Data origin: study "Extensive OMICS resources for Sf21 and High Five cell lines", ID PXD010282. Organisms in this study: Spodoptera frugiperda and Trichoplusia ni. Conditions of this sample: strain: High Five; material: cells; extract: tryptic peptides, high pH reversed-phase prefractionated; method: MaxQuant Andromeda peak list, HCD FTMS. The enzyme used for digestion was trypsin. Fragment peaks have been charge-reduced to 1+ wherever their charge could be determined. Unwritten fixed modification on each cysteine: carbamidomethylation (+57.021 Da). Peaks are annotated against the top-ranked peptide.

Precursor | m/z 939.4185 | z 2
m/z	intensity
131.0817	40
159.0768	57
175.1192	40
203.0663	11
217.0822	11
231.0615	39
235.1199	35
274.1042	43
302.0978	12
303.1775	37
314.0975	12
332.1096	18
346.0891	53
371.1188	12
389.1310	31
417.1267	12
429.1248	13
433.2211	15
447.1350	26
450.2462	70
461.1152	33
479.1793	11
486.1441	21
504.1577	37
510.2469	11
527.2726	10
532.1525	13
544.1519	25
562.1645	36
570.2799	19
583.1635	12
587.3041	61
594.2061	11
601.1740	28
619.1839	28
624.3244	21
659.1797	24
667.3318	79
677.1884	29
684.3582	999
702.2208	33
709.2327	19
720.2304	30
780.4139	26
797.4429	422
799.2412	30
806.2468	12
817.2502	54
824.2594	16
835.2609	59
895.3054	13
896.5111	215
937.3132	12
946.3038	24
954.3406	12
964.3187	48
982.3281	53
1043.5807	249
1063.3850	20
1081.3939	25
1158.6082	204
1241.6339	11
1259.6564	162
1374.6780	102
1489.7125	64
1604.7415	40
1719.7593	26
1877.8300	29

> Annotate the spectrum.
y1: 175.12
y2: 303.18
y3: 450.25
y4: 587.30
y5: 684.36
y6: 797.44
y7: 896.51
y8: 1043.58
y9: 1158.61
y10: 1259.66
y11: 1374.68
y12: 1489.71
y13: 1604.74
y14: 1719.76
b2: 159.08
b3: 274.10
b4: 389.13
b5: 504.16
b6: 619.18
b7: 720.23
b8: 835.26
b9: 982.33
b10: 1081.39
y3-17: 433.22
y4-17: 570.28
y5-17: 667.33
y6-17: 780.41
y10-18: 1241.63
b4-18: 371.12
b5-18: 486.14
b6-18: 601.17
b7-18: 702.22
b8-18: 817.25
b9-18: 964.32
b10-18: 1063.39
a2: 131.08
p: 1877.83
int(DD-28): 203.07
int(DT): 217.08
int(DD): 231.06
int(PH): 235.12
int(ADD): 302.10
int(DDT-18): 314.10
int(DDT): 332.11
int(DDD): 346.09
int(ADDD): 417.13
int(DDDT): 447.14
int(DDDD): 461.12
int(DTDF): 479.18
int(PHFQ): 510.25

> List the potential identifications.
SADDDDTDFVLPHFQR (secure, 99%)

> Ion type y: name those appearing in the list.
y1, y2, y3, y4, y5, y6, y7, y8, y9, y10, y11, y12, y13 and y14.

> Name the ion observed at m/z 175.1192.
What appears at m/z 175.1192 is y1, namely the last residue (R), charge 1+.